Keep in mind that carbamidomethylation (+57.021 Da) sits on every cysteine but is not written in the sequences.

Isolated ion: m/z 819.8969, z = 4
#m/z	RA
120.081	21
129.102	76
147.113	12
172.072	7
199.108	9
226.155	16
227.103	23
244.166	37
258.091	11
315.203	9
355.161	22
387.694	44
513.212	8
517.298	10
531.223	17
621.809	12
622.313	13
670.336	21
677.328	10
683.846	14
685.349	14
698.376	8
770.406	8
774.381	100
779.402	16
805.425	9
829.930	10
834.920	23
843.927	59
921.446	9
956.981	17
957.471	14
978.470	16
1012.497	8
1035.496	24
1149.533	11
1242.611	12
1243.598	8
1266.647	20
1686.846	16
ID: EYKPKPREPFDLGEPEQSNGGFPCTTAPK [probable, 90%]
Modifications: only the fixed ones
Theoretical neutral mass: 3275.5557 Da
Mass error: +0.8 ppm
Share of listed intensity explained: 81%
Source protein: Endophilin-A2 (SH3GL1, Q99961)
Position in protein: 254-282
Protein's organism: Homo sapiens
Order not fixed by the main ion series: E1-G13, P15-E16, Q17-S18
Assigned peaks: 147.113 (y(1)) | 244.166 (y(2)) | 315.203 (y(3)) | 517.298 (y(5)) | 677.328 (y(6)) | 774.381 (y(7)) | 387.694 (y(7)^2+) | 921.446 (y(8)) | 978.470 (y(9)) | 1035.496 (y(10)) | 1149.533 (y(11)) | 779.402 (b(13)^2+) | 1686.846 (b(14)) | 843.927 (b(14)^2+) | 956.981 (b(16)^2+) | 129.102 (y(1)-H2O) | 226.155 (y(2)-H2O) | 685.349 (b(11)-H2O^2+) | 770.406 (b(13)-H2O^2+) | 834.920 (b(14)-H2O^2+) | 1012.497 (b(17)-NH3^2+) | 172.072 (NG internal) | 199.108 (EP-CO internal) | 227.103 (EP internal) | 258.091 (PC internal) | 355.161 (PEQ internal) | 531.223 (PCTTA internal) | 120.081 (F immonium)

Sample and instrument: Taxon: Homo sapiens. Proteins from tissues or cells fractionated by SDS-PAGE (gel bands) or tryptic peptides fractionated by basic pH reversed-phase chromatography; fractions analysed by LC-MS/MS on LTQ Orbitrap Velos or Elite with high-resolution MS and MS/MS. Experimental condition: clinical group: histologically normal; time: fetal; material: testis; extract: basic reversed-phase peptide fractionation; method: basic reversed-phase fractionation, LTQ Orbitrap Elite; fraction: 19. The protease here was trypsin. Fragmentation method: HCD.